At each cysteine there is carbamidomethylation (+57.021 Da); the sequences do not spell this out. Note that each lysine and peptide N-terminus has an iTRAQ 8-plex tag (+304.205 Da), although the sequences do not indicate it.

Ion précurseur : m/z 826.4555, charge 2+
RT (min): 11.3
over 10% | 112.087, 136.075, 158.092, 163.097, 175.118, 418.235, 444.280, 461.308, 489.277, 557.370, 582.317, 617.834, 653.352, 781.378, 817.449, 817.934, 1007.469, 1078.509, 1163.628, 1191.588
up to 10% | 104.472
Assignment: RLAPEYEAAATR [99%]
Molecular formula: C65[13C]7H118N21[15N]O22
Monoisotopic mass: 1650.8996 Da
Share of listed intensity explained: 90%
Bonds covered: 8 of 11
Neutral mass: 1650.896 Da
Interpreted peaks:
112.09: imm(R-NH3)
136.08: imm(Y)
158.09: y1-NH3
175.12: y1
418.24: y4
461.31: b1
489.28: y5
557.37: b2-NH3
582.32: b7^2
617.83: b8^2
653.35: b9^2
781.38: y7
817.45: precursor-H2O^2
817.93: precursor-NH3^2
1007.47: y9
1078.51: y10
1163.63: b7
1191.59: y11

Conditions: The digestion used trypsin. The instrument used was Q Exactive.